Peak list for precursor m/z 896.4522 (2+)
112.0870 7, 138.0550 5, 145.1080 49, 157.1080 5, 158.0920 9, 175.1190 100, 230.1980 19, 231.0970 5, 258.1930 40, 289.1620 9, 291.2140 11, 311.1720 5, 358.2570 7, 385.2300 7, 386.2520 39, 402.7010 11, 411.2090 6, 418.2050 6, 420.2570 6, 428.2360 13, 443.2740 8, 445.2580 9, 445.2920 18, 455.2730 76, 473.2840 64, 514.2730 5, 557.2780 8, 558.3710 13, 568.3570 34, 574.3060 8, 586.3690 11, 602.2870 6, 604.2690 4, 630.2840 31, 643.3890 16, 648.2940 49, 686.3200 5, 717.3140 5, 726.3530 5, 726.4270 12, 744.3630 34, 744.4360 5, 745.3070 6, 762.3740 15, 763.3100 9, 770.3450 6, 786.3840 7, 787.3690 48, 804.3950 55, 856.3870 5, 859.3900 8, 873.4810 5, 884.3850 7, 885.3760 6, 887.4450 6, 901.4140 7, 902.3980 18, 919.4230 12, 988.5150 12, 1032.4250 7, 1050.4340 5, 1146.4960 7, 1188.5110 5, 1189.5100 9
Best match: [iTRAQ4plex]-LQSIGTEN[Deamidated]TEENRR (0.99)
Formula: C69[13C]3H122N23[15N]O29
Theoretical neutral mass: 1790.8881 Da
Mass error: +1.0 ppm
Intensity explained: 72%
Backbone bonds with an ion: 11 of 13
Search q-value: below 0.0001
Neutral mass: 1790.890 Da
Residues whose order the peaks leave open: T9-E10, N12-R13
Identified fragments: immonium R-NH3 at 112.0870; cleaved tag at 145.1080; y1-H2O+ at 157.1080; y1-NH3+ at 158.0920; y1+ at 175.1190; a1+ at 230.1980; internal-TE at 231.0970; b1+ at 258.1930; a2+ at 358.2570; b2+ at 386.2520; y3-NH3+ at 428.2360; y3+ at 445.2580; a3+ at 445.2920; b3-H2O+ at 455.2730; b3+ at 473.2840; y4-NH3+ at 557.2780; a4+ at 558.3710; b4-H2O+ at 568.3570; y4+ at 574.3060; b4+ at 586.3690; b5+ at 643.3890; y5-NH3+ at 686.3200; b6-H2O+ at 726.4270; b6+ at 744.4360; y6-H2O+ at 786.3840; y6-NH3+ at 787.3690; y6+ at 804.3950; b7+ at 873.4810; precursor-H2O++ at 887.4450; y7-H2O+ at 901.4140; y7-NH3+ at 902.3980; y7+ at 919.4230; b8+ at 988.5150; y10-NH3+ at 1189.5100

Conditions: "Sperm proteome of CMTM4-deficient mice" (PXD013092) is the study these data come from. This one is from Mus musculus. Experimental condition: material: sperm; itraq mix: Cmtm4 knockout and wild type. The proteins were cleaved with trypsin. The instrument in this experiment was Q Exactive.